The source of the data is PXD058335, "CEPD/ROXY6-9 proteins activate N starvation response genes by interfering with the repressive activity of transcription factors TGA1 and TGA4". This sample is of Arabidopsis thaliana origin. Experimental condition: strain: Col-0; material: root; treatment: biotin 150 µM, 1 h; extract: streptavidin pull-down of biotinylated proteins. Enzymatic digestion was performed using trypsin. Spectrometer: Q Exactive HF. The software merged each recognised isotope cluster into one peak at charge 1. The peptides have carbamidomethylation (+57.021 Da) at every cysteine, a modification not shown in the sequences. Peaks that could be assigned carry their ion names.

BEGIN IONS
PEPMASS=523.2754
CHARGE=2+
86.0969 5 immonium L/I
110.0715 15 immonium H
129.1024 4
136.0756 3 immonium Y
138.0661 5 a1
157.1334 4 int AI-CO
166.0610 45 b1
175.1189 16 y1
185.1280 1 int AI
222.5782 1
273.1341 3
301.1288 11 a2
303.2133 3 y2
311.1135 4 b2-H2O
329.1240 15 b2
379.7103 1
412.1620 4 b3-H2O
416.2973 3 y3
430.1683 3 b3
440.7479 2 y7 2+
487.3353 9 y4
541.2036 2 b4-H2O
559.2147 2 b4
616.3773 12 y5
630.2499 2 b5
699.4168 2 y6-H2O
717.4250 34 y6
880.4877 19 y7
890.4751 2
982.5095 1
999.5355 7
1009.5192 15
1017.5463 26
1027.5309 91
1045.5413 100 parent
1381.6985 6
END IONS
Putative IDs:
1. (fo)-HYTEAIKR	strong
Mods: formylation on the N-terminus
Molecular formula: C46H72N14O14
Monoisotopic mass: 1044.5352 Da
Matched intensity: 67%
Cleavages seen: 7 of 7
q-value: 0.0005
Precursor neutral mass: 1044.536 Da